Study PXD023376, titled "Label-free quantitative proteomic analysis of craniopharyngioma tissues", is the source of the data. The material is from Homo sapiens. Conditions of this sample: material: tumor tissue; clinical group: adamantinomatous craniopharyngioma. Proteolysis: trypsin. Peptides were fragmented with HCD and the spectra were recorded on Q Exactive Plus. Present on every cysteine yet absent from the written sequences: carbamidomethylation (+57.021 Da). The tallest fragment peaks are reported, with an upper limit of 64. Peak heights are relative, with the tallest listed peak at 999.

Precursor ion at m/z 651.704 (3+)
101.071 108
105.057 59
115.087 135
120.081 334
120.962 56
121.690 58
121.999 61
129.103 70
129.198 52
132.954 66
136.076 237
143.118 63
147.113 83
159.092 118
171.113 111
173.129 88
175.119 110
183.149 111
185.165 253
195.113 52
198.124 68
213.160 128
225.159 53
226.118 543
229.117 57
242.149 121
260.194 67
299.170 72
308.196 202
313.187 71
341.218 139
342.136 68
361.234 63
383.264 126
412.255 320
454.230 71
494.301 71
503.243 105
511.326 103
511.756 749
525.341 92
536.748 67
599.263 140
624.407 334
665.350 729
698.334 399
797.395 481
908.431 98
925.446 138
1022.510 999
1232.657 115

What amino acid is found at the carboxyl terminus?
It is arginine (R).

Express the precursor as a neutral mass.
It is 1952.090 Da, since (m/z − 1.00728) × 3 gives that value.

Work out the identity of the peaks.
{"y1 +R": 175.12, "y4 +CTY": 599.26, "y5 +V": 698.33, "y6 +V": 797.40, "y7 +Q": 925.45, "y8 +P": 1022.51, "y8^2": 511.76, "y10 +PL": 1232.66, "y11^2 +P": 665.35, "b2 +VL": 213.16, "b3 +Q": 341.22, "b4 +A": 412.26, "b5 +V": 511.33, "b6 +L": 624.41, "y7-NH3": 908.43, "y7-H2O^2": 454.23, "y8-NH3^2": 503.24, "b5-NH3": 494.30, "a2": 185.17, "int. AV-CO": 143.12, "int. AV": 171.11, "int. PP": 195.11, "int. PQ-CO": 198.12, "int. PQ": 226.12, "int. LQ": 242.15, "int. QAV": 299.17, "int. LPP": 308.20, "int. LQA": 313.19, "imm(Q)": 101.07, "imm(Y)": 136.08}

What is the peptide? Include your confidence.
VLQAVLPPLPQVVCTYR
Confidence: 99%